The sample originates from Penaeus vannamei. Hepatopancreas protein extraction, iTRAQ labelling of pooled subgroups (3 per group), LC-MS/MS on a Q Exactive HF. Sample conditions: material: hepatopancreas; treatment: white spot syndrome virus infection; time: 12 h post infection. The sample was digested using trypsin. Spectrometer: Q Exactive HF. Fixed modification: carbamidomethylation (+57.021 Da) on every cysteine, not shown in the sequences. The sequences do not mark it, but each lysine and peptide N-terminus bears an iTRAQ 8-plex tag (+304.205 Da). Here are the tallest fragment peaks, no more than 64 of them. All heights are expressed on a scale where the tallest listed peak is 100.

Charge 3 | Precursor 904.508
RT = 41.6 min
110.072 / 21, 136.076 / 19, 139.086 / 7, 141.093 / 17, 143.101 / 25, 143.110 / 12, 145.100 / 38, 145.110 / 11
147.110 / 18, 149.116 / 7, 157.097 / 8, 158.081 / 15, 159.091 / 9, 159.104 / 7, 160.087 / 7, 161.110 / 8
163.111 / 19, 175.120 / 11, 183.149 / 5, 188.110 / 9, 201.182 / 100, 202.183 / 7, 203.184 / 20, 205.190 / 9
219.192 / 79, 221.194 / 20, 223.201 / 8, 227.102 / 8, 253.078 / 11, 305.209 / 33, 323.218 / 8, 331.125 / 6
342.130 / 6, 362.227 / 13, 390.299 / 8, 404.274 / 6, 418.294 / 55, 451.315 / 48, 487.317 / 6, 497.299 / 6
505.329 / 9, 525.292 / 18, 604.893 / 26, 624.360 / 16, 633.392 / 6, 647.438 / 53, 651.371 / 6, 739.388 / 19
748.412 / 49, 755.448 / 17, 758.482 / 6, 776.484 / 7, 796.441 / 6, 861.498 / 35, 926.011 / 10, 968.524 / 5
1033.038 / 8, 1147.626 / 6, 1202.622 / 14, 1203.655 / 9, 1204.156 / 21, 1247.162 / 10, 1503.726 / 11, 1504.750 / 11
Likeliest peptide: LSQDLPEDWDKEPVK [high]
Elemental formula: C101[13C]21H195N28[15N]3O37 | Share of listed intensity explained: 36% | Neutral mass: 2710.502 Da | Termini: one end was not made by the enzyme | Order not fixed by the main ion series: P6-D8, W9-D10, P13-V14
Fragment assignments: 159.091 imm W, 331.125 int SQD, 342.130 int PED, 390.299 a1, 418.294 b1, 451.315 y1, 487.317 b2-H2O, 505.329 b2, 604.893 y5(2+), 633.392 b3, 647.438 y3, 748.412 b4, 755.448 y7(2+), 758.482 y4-H2O, 776.484 y4, 861.498 b5, 926.011 y10(2+), 968.524 b11(2+), 1033.038 b12(2+), 1147.626 y14(2+), 1202.622 b8, 1503.726 b10